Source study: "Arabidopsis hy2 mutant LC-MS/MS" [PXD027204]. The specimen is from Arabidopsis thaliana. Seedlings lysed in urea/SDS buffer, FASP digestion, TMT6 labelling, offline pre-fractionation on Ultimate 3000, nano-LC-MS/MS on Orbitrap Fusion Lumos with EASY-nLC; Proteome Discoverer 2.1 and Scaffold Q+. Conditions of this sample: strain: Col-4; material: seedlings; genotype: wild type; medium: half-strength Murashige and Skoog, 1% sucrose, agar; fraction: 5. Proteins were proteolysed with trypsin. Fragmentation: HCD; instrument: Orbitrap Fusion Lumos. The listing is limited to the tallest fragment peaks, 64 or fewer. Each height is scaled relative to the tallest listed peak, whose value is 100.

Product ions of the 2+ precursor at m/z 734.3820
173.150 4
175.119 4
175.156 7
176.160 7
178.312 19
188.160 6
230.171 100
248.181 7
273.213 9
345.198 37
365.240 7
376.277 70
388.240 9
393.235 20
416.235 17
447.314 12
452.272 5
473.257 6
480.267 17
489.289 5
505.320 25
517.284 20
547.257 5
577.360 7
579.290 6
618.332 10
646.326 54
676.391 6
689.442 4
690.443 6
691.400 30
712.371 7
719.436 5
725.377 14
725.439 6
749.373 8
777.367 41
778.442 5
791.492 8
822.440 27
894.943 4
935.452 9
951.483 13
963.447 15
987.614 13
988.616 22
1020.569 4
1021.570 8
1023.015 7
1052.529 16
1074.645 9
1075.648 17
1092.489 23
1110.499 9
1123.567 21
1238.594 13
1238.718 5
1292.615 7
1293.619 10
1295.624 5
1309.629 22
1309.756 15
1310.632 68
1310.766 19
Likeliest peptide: [TMT6plex]-DATEMWEK[TMT6plex]
P(correct): 0.99
Formula: C59[13C]8H104N12[15N]2O20S
Monoisotopic mass: 1466.7481 Da
Error: +0.9 ppm
Share of listed intensity explained: 56%
Cleavages seen: 7 of 7
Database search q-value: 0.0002
Measured neutral mass: 1466.749 Da
Order not shown by the fragments: none
Fragment matches:
376.277  y1 +K[TMT6plex]
505.320  y2 +E
691.400  y3 +W
822.440  y4 +M
951.483  y5 +E
1052.529  y6 +T
1123.567  y7 +A
345.198  b1 +[TMT6plex]-D
416.235  b2 +A
517.284  b3 +T
646.326  b4 +E
777.367  b5 +M
963.447  b6 +W
1092.489  b7 +E
388.240  a2
489.289  a3
618.332  a4
749.373  a5
935.452  a6
725.377  p-H2O^2
230.171  intact tag